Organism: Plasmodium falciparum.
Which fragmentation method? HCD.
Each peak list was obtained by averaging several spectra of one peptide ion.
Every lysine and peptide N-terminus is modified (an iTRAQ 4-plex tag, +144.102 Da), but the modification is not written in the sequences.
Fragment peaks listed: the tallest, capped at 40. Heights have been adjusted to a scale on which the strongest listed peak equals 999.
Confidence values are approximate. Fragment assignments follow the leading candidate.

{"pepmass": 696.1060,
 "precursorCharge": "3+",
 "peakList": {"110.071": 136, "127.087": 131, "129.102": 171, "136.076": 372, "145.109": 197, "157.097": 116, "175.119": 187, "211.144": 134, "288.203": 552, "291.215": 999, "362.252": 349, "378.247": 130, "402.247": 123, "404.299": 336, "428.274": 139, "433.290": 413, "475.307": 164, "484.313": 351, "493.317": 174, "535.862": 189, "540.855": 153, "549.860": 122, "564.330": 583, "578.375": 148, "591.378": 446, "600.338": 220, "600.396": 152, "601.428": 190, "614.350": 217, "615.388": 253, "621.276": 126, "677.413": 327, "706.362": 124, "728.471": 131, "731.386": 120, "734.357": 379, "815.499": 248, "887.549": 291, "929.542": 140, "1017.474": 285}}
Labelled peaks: 145.11 [cleaved tag] | 211.14 [PL internal] | 291.22 [y1] | 362.25 [y2] | 433.29 [y3] | 484.31 [b7-H2O++] | 493.32 [b7++] | 540.86 [b8-H2O++] | 549.86 [b8++] | 564.33 [y4] | 591.38 [b9-H2O++] | 601.43 [b3] | 677.41 [y5] | 887.55 [y7]
Best hit: LAKPLSSLTPLIMAAK
Conf.: 0.99
Molecular formula: C88[13C]9H172N21[15N]3O23S | Calculated monoisotopic mass: 2085.2961 Da